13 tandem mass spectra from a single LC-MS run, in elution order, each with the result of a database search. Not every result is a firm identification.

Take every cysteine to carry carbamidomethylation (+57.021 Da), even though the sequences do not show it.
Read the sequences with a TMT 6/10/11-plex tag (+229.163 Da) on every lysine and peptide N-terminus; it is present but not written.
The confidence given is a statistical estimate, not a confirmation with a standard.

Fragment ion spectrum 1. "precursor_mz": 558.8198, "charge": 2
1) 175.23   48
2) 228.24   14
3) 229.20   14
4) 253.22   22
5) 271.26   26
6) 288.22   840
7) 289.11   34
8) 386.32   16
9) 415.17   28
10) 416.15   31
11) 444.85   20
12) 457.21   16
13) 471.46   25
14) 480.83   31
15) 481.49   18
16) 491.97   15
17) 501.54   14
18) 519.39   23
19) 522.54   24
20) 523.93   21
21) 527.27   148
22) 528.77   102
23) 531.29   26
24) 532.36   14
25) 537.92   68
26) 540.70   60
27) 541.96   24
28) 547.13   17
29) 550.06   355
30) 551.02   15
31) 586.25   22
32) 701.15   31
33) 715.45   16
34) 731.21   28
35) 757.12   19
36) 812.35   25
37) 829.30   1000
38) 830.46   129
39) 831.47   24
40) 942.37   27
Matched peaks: 175.23: y1 | 288.22: y2 | 531.29: y4 | 550.06: parent-H2O²⁺ | 586.25: b3 | 731.21: y6 | 812.35: b5-NH3 | 829.30: b5 | 830.46: b5 13C | 942.37: b6
Sequence: RAEQDLR
ID confidence: low
Other candidates: nothing close

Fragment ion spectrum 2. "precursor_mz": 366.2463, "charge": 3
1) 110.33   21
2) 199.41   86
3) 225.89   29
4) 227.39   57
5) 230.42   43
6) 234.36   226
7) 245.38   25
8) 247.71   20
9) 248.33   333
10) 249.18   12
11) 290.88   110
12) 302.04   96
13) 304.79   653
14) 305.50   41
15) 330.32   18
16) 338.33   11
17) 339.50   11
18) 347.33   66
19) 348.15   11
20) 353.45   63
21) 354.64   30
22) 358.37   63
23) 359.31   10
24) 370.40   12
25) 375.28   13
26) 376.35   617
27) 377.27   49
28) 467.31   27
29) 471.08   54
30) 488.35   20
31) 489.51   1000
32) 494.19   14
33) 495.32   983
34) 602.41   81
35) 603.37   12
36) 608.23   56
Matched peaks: no ion series assigned
Sequence: unassigned

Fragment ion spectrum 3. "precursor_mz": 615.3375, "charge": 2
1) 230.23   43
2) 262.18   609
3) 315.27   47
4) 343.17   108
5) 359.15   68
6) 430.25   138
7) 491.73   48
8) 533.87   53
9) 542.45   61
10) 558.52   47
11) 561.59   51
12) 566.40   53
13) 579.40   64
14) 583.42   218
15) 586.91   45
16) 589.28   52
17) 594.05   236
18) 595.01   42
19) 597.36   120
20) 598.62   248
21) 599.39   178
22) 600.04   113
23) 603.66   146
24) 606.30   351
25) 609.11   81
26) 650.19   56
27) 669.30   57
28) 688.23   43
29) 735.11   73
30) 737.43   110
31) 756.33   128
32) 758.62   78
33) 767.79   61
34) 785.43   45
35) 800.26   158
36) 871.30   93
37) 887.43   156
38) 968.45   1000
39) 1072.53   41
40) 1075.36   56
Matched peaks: 262.18: y2 | 315.27: a1 | 343.17: b1 | 359.15: y3-H2O | 430.25: b2 | 606.30: parent-H2O²⁺ | 669.30: b5 | 756.33: b6 | 800.26: y8 | 887.43: y9 | 968.45: b8
Sequence: LSPAASPDSR
ID confidence: medium
Other candidates: nothing close

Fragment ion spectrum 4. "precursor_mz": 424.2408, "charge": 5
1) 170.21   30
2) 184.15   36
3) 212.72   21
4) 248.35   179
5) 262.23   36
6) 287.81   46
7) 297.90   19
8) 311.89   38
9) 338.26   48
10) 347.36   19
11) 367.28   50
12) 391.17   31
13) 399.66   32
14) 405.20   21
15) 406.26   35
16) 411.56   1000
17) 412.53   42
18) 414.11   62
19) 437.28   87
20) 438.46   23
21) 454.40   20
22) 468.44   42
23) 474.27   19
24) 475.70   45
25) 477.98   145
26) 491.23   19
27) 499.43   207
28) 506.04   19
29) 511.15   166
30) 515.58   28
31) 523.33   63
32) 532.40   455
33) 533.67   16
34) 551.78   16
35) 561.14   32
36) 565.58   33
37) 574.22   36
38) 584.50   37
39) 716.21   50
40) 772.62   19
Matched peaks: no ion series assigned
Sequence: no peptide assigned

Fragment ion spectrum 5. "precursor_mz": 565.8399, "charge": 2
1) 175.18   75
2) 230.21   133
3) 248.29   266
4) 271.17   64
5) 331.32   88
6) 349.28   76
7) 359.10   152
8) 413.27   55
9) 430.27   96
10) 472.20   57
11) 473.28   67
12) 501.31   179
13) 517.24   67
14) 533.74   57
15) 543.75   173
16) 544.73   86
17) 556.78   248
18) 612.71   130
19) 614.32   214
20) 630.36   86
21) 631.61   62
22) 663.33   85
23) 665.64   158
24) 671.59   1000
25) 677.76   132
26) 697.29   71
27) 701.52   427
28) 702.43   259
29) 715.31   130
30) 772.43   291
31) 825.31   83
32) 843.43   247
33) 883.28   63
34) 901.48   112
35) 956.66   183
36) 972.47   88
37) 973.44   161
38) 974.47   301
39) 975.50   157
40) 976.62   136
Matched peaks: 175.18: y1 | 271.17: y2-NH3 | 331.32: a1 | 359.10: b1 | 413.27: b2-NH3 | 430.27: b2 | 473.28: a3 | 501.31: b3 | 517.24: y4 | 556.78: parent-H2O²⁺ | 614.32: b4 | 630.36: y5 | 697.29: b5-H2O | 701.52: y6 | 715.31: b5 | 772.43: y7 | 825.31: b6-H2O | 843.43: b6 | 956.66: b7
Sequence: EAALTQLR
ID confidence: high
Other candidates: nothing close
Bonds covered: 7 of 7
Order taken from the database: none

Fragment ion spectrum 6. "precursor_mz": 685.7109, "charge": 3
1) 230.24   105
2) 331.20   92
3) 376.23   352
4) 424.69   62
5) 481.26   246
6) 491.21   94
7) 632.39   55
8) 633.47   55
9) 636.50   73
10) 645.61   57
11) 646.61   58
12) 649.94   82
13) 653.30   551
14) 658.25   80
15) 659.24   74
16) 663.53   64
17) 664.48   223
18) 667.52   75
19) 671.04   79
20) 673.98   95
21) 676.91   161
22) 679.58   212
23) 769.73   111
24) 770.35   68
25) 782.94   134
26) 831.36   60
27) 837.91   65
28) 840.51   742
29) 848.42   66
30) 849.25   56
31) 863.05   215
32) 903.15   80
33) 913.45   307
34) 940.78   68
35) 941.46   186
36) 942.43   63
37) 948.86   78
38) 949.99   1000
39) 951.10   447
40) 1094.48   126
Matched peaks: 331.20: b1 | 376.23: y1 | 424.69: y3²⁺ | 481.26: y4²⁺ | 491.21: y2 | 646.61: y7²⁺ | 679.58: parent-H2O³⁺ | 769.73: y9²⁺ | 782.94: b9²⁺ | 840.51: b10²⁺ | 848.42: y3 | 863.05: y10²⁺ | 1094.48: b7
Sequence: TWCSSNEIKDK
ID confidence: high
Other candidates: nothing close
Bonds covered: 7 of 10
Order taken from the database: C3-S4, S5-E7

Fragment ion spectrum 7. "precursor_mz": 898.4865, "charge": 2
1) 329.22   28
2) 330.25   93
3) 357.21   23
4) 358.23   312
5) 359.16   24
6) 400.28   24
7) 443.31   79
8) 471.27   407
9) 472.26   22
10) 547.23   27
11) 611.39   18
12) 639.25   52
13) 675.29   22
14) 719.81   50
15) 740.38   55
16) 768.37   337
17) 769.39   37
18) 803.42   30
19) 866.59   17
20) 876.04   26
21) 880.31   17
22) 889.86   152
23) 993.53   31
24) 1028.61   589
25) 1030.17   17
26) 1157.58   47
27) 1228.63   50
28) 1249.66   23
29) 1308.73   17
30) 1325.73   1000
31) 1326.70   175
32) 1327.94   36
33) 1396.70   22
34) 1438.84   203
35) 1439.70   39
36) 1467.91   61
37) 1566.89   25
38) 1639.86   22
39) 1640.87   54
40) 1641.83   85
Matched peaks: no ion series assigned
Sequence: none found

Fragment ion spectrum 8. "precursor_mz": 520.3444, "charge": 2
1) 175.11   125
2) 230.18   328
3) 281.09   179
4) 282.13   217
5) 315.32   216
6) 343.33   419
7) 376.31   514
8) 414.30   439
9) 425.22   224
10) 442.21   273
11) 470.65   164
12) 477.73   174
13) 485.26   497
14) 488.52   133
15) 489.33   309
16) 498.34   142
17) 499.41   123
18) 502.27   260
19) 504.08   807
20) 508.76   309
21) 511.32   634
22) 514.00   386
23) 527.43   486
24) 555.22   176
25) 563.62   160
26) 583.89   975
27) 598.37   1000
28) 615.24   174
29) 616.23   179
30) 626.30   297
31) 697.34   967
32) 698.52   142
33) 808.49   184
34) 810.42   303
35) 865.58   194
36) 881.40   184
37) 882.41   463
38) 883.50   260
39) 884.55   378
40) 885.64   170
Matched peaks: 175.11: y1 | 315.32: a1 | 343.33: b1 | 425.22: y4-NH3 | 442.21: y4 | 511.32: parent-H2O²⁺ | 527.43: b3 | 598.37: b4 | 697.34: y7 | 698.52: y7 13C | 808.49: b6 | 865.58: b7
Sequence: LLAAPLGR
ID confidence: fairly high
Other candidates: nothing close
Bonds covered: 5 of 7
Order taken from the database: L2-A3, P5-L6

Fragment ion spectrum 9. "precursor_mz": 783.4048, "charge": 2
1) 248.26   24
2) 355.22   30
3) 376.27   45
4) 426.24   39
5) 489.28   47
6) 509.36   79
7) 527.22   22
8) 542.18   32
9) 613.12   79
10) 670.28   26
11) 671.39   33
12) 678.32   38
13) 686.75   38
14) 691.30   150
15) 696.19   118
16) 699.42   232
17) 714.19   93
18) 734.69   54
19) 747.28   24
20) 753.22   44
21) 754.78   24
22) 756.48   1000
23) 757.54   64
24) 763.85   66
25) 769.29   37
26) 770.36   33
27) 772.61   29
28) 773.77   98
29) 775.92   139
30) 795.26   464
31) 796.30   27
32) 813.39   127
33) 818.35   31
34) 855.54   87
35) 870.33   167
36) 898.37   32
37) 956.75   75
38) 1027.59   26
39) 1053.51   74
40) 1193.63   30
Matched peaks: no ion series assigned
Sequence: no confident match

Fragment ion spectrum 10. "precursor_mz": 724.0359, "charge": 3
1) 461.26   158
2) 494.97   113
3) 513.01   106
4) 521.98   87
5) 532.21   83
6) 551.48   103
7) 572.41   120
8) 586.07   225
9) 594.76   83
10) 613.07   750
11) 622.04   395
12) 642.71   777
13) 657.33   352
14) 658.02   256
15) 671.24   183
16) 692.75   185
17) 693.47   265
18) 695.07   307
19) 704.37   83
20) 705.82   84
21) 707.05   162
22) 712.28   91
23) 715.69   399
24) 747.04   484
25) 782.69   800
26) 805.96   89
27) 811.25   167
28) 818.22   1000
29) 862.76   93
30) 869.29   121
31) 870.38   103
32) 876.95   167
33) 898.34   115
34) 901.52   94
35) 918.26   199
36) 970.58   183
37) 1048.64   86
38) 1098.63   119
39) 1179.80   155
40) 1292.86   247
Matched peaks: 461.26: a2 | 532.21: y4 | 551.48: b8²⁺ | 594.76: b9²⁺ | 695.07: b11²⁺ or y5 | 869.29: y7 | 876.95: b14²⁺
Sequence: MQIEADALSLSSYLDER
ID confidence: medium
Other candidates: nothing close

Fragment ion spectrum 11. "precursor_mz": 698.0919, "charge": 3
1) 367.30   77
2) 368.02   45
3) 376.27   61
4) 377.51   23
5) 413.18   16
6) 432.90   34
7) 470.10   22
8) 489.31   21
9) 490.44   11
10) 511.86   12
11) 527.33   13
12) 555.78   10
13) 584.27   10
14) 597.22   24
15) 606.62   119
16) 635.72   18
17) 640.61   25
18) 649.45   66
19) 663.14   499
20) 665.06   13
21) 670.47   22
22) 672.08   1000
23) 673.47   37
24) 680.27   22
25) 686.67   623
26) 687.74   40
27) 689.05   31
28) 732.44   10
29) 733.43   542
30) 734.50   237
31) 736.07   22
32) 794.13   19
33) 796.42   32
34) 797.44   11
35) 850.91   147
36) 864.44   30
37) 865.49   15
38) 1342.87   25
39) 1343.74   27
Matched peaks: no ion series assigned
Sequence: no reliable match

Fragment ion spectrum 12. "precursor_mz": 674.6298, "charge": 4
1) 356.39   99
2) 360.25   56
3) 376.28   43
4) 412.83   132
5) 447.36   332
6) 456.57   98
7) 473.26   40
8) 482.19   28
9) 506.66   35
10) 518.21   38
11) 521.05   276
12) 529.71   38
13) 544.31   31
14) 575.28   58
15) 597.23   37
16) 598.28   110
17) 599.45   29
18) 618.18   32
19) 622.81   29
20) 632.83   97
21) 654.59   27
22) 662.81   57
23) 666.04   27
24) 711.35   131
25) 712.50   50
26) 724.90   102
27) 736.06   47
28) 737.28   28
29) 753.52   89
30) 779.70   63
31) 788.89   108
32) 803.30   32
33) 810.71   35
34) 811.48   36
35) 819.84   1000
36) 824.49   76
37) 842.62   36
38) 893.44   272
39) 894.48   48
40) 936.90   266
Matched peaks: 356.39: b5²⁺ | 360.25: y3 | 412.83: b6²⁺ | 473.26: y4 | 598.28: b4 | 599.45: b4 13C | 711.35: b5 | 712.50: b5 13C | 819.84: y16²⁺ | 824.49: b6 | 893.44: b7-H2O or y17²⁺ | 936.90: y18²⁺
Sequence: SPAILLSFPTPALAESAQQALANR
ID confidence: fairly high
Other candidates: nothing close
Bonds covered: 6 of 23
Order taken from the database: S1-I4, S7-F8, P9-A20, A22-R24

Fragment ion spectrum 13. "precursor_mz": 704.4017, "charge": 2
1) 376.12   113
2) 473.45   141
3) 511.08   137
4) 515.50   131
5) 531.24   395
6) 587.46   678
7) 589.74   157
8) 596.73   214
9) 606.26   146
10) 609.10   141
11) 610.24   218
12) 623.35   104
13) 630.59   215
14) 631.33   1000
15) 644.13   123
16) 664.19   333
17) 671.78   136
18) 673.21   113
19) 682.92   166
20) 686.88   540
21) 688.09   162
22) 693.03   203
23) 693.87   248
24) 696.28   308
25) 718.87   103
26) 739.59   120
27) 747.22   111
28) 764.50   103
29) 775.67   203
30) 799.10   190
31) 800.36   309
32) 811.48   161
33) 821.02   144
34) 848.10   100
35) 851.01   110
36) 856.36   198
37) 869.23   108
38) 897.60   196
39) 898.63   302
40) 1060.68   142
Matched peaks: no ion series assigned
Sequence: none found

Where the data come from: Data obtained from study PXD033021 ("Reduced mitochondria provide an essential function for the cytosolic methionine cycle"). Sample organism: Paratrimastix pyriformis. Sample conditions: material: cells; tmt channels: differential centrifugation subcellular fractions (LOPIT). Protease used: trypsin. Spectra were recorded on Orbitrap Fusion using CID fragmentation. Expect fragment mass errors of up to 0.5 m/z.